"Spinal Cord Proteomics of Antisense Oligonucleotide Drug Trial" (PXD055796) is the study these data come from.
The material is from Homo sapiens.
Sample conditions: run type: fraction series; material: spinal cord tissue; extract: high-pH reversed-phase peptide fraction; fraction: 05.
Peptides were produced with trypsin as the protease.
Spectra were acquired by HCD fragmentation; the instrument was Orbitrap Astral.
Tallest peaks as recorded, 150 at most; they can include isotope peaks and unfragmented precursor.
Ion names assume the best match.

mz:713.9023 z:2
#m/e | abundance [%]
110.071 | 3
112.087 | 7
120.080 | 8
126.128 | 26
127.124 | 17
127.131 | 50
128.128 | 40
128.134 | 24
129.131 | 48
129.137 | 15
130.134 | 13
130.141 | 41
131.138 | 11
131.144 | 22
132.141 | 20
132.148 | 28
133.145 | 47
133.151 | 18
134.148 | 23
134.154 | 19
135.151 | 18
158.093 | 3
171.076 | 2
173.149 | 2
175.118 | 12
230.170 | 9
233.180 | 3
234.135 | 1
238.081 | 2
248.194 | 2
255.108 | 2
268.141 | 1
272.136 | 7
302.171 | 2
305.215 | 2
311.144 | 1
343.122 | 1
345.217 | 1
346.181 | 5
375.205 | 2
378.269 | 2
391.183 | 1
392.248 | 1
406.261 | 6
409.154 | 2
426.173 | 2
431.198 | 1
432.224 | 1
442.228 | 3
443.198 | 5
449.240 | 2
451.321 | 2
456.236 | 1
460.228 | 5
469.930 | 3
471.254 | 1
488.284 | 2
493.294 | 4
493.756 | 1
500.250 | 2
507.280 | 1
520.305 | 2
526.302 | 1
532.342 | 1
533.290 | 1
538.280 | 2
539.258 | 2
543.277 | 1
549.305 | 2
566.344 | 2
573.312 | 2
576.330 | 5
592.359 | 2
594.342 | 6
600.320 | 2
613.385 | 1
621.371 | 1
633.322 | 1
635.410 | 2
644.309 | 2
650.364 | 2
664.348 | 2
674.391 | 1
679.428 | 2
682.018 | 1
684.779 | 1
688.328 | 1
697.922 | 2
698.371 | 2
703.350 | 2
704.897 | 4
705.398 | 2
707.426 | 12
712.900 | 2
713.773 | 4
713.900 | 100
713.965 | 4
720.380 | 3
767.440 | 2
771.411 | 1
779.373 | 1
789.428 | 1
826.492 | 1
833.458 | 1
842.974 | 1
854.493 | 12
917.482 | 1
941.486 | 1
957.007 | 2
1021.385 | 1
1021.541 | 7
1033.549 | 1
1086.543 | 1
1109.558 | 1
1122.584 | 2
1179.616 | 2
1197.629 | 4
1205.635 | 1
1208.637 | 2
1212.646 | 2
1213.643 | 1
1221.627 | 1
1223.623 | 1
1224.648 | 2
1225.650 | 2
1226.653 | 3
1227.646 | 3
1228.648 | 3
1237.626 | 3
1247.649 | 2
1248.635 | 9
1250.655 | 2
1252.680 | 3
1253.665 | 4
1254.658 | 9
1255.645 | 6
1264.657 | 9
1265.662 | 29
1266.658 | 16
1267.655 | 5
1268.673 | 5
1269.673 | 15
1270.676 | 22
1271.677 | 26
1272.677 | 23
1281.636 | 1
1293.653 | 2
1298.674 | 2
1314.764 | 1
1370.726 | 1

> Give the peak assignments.
- 713.900: parent++
- 127.131: reporter ion
- 129.131: reporter ion
- 133.145: reporter ion
- 130.141: reporter ion
- 128.128: reporter ion
- 132.148: reporter ion
- 126.128: reporter ion
- 128.134: reporter ion
- 134.148: reporter ion
- 131.144: reporter ion
- 132.141: reporter ion
- 134.154: reporter ion
- 133.151: reporter ion
- 135.151: reporter ion
- 127.124: reporter ion
- 129.137: reporter ion
- 130.134: reporter ion
- 707.426: b4
- 854.493: b5
- 175.118: y1
- 131.138: reporter ion
- 120.080: imm. F
- 1021.541: y9
- 112.087: imm. R-NH3
- 272.136: y2-NH3
- 594.342: b3
- 406.261: b1
- 460.228: y4
- 346.181: y3
- 576.330: b3-H2O
- 443.198: y4-NH3
- 493.294: b2
- 704.897: parent-H2O++
- 1252.680: b9
- 720.380: y6
- 158.093: y1-NH3
- 573.312: y5
- 449.240: STIF internal
- 705.398: parent-H2O++ isotope
- 679.428: a4
- 703.350: y6-NH3
- 566.344: a3
- 375.205: FLN internal
- 302.171: STI internal
- 488.284: IFLN internal
- 305.215: cleaved tag
- 378.269: a1
- 917.482: y8-NH3
- 833.458: y7
- 432.224: FLNG internal

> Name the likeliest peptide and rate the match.
(tmtpro)-TSTIFLNGNR (0.99)

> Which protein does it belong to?
Tenascin-X (TNXB, P22105), residues 4043 to 4052.

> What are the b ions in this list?
b1, b2, b3, b4, b5 and b9.

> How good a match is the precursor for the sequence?
Taking 713.9023 as the calculated m/z, the error equals 0.0 ppm.